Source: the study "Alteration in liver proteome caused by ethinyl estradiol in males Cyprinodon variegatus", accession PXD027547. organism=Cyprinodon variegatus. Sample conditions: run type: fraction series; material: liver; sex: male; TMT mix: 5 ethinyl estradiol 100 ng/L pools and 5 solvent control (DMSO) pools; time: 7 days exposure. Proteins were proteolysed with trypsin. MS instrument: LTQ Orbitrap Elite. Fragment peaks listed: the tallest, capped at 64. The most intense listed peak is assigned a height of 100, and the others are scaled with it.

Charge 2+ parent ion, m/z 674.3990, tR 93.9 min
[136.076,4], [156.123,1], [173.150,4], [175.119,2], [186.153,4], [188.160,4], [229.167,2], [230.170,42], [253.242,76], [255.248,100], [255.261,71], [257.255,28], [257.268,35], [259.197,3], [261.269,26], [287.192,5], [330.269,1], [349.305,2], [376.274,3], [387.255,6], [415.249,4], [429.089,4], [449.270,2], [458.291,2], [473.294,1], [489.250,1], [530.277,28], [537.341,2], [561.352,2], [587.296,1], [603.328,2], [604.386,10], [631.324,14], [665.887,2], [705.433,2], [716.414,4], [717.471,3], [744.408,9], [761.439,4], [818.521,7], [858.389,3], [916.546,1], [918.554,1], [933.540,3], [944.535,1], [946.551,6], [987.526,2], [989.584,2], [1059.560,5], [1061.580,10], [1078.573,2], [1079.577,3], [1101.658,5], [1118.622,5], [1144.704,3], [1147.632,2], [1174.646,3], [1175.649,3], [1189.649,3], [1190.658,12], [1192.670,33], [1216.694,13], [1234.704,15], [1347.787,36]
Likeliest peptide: [+229.1629]-GQDTLK[+229.1629]DI
Est. probability: 99%
PTMs: a TMT 6/10/11-plex tag on the N-terminus and a TMT 6/10/11-plex tag on K6
Chemical formula: C53[13C]8H104N12[15N]2O19
Mass error: +1.7 ppm
Matched intensity: 28%
Bonds covered: 7 of 7
Protein match: Glutathione S-transferase rho (A0A3Q2E7M0)
Organism: Cyprinodon variegatus
Neutral mass: 1346.783 Da
Fragment annotation:
[136.076,4] "none", [156.123,1] "none", [173.150,4] "none", [175.119,2] "none", [186.153,4] "none", [188.160,4] "none", [229.167,2] "none", [230.170,42] "intact tag", [253.242,76] "none", [255.248,100] "none", [255.261,71] "none", [257.255,28] "none", [257.268,35] "none", [259.197,3] "a1", [261.269,26] "none", [287.192,5] "b1", [330.269,1] "none", [349.305,2] "none", [376.274,3] "none", [387.255,6] "a2", [415.249,4] "b2", [429.089,4] "none", [449.270,2] "none", [458.291,2] "none", [473.294,1] "none", [489.250,1] "none", [530.277,28] "b3", [537.341,2] "none", [561.352,2] "none", [587.296,1] "none", [603.328,2] "a4", [604.386,10] "y3", [631.324,14] "b4", [665.887,2] "parent-NH3++", [705.433,2] "none", [716.414,4] "a5", [717.471,3] "y4", [744.408,9] "b5", [761.439,4] "none", [818.521,7] "y5", [858.389,3] "none", [916.546,1] "none", [918.554,1] "none", [933.540,3] "y6", [944.535,1] "none", [946.551,6] "none", [987.526,2] "none", [989.584,2] "none", [1059.560,5] "none", [1061.580,10] "none", [1078.573,2] "none", [1079.577,3] "none", [1101.658,5] "b6", [1118.622,5] "none", [1144.704,3] "none", [1147.632,2] "none", [1174.646,3] "none", [1175.649,3] "none", [1189.649,3] "none", [1190.658,12] "none", [1192.670,33] "none", [1216.694,13] "b7", [1234.704,15] "none", [1347.787,36] "parent"